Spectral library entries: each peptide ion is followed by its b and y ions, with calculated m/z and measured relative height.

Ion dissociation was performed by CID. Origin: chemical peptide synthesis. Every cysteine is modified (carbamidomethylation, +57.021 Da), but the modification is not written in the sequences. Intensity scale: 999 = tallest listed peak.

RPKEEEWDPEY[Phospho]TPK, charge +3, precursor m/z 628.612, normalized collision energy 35
[535.749,999] (b8++)
[814.338,709] (y6+)
[407.673,430] (y6++)
[815.837,220] (y12++)
[1070.490,160] (b8+)
[929.365,130] (y7+)
[478.235,110] (b7++)
[588.243,80] (y4+)
[769.384,80] (b6+)
[254.161,70] (b2+)
[465.186,50] (y7++)
[717.286,50] (y5+)
[770.311,50] (b11++)
[820.835,50] (b12++)
[511.299,40] (b4+)
[558.226,40] (y8++)
[584.275,40] (b9++)
[622.747,40] (y9++)
[955.463,40] (b7+)
[640.341,30] (b5+)
[648.796,30] (b10++)
[751.790,30] (y11++)
[864.364,30] (y13++)
[244.166,20] (y2+)
[382.256,20] (b3+)
[385.196,20] (b6++)
[1115.444,20] (y8+)
[320.674,10] (b5++)
[345.213,10] (y3+)
[359.146,10] (y5++)
[869.361,10] (b13++)

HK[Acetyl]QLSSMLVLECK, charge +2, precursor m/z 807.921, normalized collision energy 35
[1066.527,999] (y9+)
[1307.670,959] (y11+)
[1179.655,859] (b10+)
[549.314,609] (b4+)
[1308.698,509] (b11+)
[308.172,310] (b2+)
[739.391,290] (y12++)
[967.503,290] (b8+)
[648.339,260] (y5+)
[979.495,220] (y8+)
[307.143,200] (y2+)
[761.423,180] (y6+)
[436.230,170] (b3+)
[892.463,130] (y7+)
[1477.775,120] (y12+)
[854.419,110] (b7+)
[1468.729,100] (b12+)
[734.868,90] (b12++)
[636.346,80] (b5+)
[723.378,80] (b6+)
[427.713,50] (b7++)
[484.255,50] (b8++)
[490.251,50] (y8++)
[533.767,50] (y9++)
[590.309,50] (y10++)
[381.215,20] (y6++)
[654.853,20] (b11++)
[654.339,10] (y11++)

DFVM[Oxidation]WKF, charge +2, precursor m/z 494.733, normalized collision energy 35
[823.381,999] (b6+)
[166.086,589] (y1+)
[412.194,420] (b6++)
[726.364,350] (y5+)
[627.296,230] (y4+)
[695.286,230] (b5+)
[263.103,200] (b2+)
[480.261,190] (y3+)
[437.220,160] (y6++)
[363.686,120] (y5++)
[362.171,110] (b3+)
[509.206,100] (b4+)
[294.181,70] (y2+)
[314.152,20] (y4++)

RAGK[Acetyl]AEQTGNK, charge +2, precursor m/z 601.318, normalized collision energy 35
[655.352,999] (b6+)
[1055.523,849] (b10+)
[783.411,789] (b7+)
[884.458,579] (b8+)
[526.310,490] (b5+)
[547.283,430] (y5+)
[455.272,400] (b4+)
[941.480,370] (b9+)
[487.749,310] (y9++)
[523.267,280] (y10++)
[747.363,220] (y7+)
[419.225,210] (y4+)
[442.733,200] (b8++)
[261.156,100] (y2+)
[459.238,100] (y8++)
[318.177,80] (y3+)
[228.146,60] (b2+)
[274.145,60] (y5++)
[471.244,60] (b9++)
[676.326,60] (y6+)
[974.490,40] (y9+)
[285.167,30] (b3+)